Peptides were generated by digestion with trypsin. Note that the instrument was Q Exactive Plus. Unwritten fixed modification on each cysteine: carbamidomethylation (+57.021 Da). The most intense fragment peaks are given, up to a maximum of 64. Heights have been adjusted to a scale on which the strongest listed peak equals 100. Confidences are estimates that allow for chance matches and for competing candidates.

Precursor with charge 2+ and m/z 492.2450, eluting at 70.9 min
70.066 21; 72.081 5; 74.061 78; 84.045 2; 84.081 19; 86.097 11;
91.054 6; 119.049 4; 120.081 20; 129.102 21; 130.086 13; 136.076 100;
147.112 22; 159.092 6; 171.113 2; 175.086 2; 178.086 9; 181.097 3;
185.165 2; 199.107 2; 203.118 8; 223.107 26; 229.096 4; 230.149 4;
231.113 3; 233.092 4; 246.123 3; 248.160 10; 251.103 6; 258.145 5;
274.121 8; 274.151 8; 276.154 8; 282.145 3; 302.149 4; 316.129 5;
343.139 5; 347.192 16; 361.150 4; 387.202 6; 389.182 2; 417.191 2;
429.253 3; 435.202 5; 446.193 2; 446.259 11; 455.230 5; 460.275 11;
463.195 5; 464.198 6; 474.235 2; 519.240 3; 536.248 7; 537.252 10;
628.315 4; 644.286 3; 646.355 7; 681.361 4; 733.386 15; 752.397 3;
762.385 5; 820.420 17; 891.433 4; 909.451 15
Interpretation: YSSWLAEK
Confidence: confident, 99%
Modifications: none; Elemental formula: C46H66N10O14; Intensity explained: 53%; Cleavages seen: 7 of 7; Specificity: one end was not made by the enzyme; Order taken from the database: none
Annotated peaks: 136.076 is imm(Y), 223.107 is a2, 147.112 is y1, 129.102 is y1-H2O, 84.081 is imm(K-NH3), 820.420 is y7, 347.192 is y3, 733.386 is y6, 130.086 is y1-NH3, 86.097 is imm(L/I), 460.275 is y4, 274.121 is int. SW, 276.154 is y2, 646.355 is y5, 387.202 is int. SWL, 159.092 is imm(W), 251.103 is b2, 343.139 is int. SSW-H2O, 258.145 is y2-H2O, 361.150 is int. SSW, 233.092 is b2-H2O, 246.123 is int. SW-CO, 84.045 is imm(E-H2O), 474.235 is int. SSWL